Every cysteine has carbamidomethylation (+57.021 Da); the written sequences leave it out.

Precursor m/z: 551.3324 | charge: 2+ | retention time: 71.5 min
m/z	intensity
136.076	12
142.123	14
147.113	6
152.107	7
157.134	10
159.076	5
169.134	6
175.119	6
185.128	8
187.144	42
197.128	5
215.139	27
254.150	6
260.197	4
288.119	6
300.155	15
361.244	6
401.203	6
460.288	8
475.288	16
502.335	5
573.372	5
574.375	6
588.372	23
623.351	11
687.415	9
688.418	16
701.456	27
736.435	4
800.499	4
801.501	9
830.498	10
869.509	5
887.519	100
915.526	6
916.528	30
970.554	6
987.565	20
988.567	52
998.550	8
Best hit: LTGELLNTLK
Est. probability: 99%
Runners-up: nothing close
Mods: none; Precursor error: +5.6 ppm; Share of listed intensity explained: 62%; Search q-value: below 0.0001; Order not shown by the fragments: none
Peak identities: {"y1 +K": 147.113, "y2 +L": 260.197, "y3 +T": 361.244, "y4 +N": 475.288, "y5 +L": 588.372, "y6 +L": 701.456, "y7 +E": 830.498, "y8 +G": 887.519, "y9 +T": 988.567, "b2 +LT": 215.139, "b4 +GE": 401.203, "y8-H2O": 869.509, "y9-H2O": 970.554, "b2-H2O": 197.128, "b3-H2O": 254.150, "a2": 187.144, "int. TG": 159.076, "int. TGE": 288.119}
Probable co-eluting peptide: IADLNATLIR (2+), giving y1 175.119, b2 185.128, b3 300.155, y4 502.335, y5 573.372, y6 687.415, y7 800.499, y8 915.526

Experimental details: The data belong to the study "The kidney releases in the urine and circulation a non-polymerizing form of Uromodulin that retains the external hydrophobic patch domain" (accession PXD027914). Conditions of this sample: organism: Homo sapiens; method: Orbitrap Fusion Lumos, trypsin digest, EThcD. Digestion enzyme: trypsin. Method used for fragmentation: HCD.